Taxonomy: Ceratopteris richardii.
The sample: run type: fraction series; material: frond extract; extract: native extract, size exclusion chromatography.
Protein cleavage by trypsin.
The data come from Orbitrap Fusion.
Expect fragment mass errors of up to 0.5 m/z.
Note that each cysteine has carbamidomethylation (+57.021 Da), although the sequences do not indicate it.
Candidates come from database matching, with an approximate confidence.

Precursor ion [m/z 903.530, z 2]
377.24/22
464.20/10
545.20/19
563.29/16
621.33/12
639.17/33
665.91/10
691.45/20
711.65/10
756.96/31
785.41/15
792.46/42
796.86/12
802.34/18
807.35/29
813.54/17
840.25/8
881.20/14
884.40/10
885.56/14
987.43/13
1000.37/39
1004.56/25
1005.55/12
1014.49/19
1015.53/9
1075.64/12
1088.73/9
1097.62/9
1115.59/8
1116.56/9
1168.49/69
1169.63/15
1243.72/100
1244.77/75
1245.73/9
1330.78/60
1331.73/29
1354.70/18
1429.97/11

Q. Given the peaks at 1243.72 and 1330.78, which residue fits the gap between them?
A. They sit 87.06 apart, and that matches serine (S) (residue mass 87.03).

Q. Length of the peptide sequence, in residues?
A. Length: 17 residues.

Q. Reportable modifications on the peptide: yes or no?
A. The answer is no.

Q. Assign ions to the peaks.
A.
377.24,b_3
545.20,b_5-H2O
563.29,b_5
665.91,y_13^2+
691.45,y_6
785.41,b_8-NH3
792.46,y_7
796.86,y_15^2+
802.34,b_8
884.40,b_9-NH3
1004.56,y_9
1005.55,y_9 iso1
1014.49,b_10
1015.53,b_10 iso1
1075.64,y_10
1097.62,b_11-H2O
1115.59,b_11
1243.72,y_12
1244.77,y_12 iso1
1330.78,y_13
1331.73,y_13 iso1
1429.97,y_14

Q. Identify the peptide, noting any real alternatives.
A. VNYVSPAAVITPLLLVH (confidence 0.99)